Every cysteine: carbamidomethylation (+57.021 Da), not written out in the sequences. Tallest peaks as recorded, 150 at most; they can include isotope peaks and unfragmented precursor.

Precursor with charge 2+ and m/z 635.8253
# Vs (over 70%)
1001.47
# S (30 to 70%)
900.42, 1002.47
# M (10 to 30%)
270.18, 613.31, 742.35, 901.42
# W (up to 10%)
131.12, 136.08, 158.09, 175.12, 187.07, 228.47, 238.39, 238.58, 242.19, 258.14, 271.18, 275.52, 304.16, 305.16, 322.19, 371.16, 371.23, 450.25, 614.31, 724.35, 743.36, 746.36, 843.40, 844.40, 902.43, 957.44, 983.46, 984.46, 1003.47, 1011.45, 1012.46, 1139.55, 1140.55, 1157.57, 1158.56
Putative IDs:
#1 LK(+27.99)TGTEYQFR | 90%
Mods: formylation on K2
Molecular formula: C57H87N15O18
Precursor mass error: +0.5 ppm
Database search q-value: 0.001
Precursor neutral mass: 1269.636 Da
Annotation:
Y immonium 136.08
y1-NH3 158.09
y1 175.12
a2 242.19
internal K(+27.99)T 258.14
b2 270.18
b2+i 271.18
y2 322.19
b3 371.23
y3 450.25
y4 613.31
y4+i 614.31
y5-H2O 724.35
y5 742.35
y5+i 743.36
y6 843.40
y6+i 844.40
y7 900.42
y7+i 901.42
y7+2i 902.43
y8-H2O 983.46
y8 1001.47
y8+i 1002.47
y8+2i 1003.47
y9-H2O 1139.55
y9-H2O+i 1140.55
y9 1157.57

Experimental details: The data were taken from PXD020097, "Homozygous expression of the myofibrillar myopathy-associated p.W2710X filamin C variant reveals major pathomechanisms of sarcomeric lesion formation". organism=Mus musculus. Experimental condition: material: soleus muscle fiber sarcoplasm, laser-microdissected; extract: tryptic digest. Proteolytic enzyme: trypsin. The measurements were made on Q Exactive.